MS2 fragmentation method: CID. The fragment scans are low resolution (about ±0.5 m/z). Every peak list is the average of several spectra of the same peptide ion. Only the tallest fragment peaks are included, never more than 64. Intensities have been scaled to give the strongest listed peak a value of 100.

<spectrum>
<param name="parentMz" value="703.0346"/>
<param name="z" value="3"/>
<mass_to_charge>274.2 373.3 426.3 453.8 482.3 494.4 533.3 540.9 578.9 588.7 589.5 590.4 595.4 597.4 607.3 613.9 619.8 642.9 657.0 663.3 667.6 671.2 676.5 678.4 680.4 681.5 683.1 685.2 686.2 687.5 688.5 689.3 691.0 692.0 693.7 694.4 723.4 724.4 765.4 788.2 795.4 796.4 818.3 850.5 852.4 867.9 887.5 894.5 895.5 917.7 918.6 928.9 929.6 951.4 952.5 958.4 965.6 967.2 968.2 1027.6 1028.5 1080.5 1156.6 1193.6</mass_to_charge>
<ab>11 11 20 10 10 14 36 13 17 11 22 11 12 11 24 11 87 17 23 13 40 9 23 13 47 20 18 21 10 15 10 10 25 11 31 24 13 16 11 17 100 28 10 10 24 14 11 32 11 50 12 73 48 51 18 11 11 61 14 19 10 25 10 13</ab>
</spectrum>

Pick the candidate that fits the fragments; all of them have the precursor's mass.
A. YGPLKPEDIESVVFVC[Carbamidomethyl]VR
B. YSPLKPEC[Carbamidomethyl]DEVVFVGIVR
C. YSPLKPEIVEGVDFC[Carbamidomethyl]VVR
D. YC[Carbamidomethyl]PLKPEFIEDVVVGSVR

Answer: C, YSPLKPEIVEGVDFC[Carbamidomethyl]VVR. Matched b and y ions stand at 8 for A, 6 for B, 22 for C and 5 for D.

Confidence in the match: 0.99
Annotated peaks:
274.2	y2
373.3	y3
533.3	y4
680.4	y5
795.4	y6
894.5	y7
951.4	y8
1080.5	y9
540.9	y9^2+
928.9	y16^2+
619.8	y16^3+
589.5	b5
1027.6	b9
1156.6	b10
578.9	b10^2+
607.3	b11^2+
657.0	b12^2+
788.2	b14^2+
867.9	b15^2+
917.7	b16^2+
967.2	b17^2+
663.3	y5-17
681.5	y5 isotope
796.4	y6 isotope
895.5	y7 isotope
952.5	y8 isotope
1028.5	b9 isotope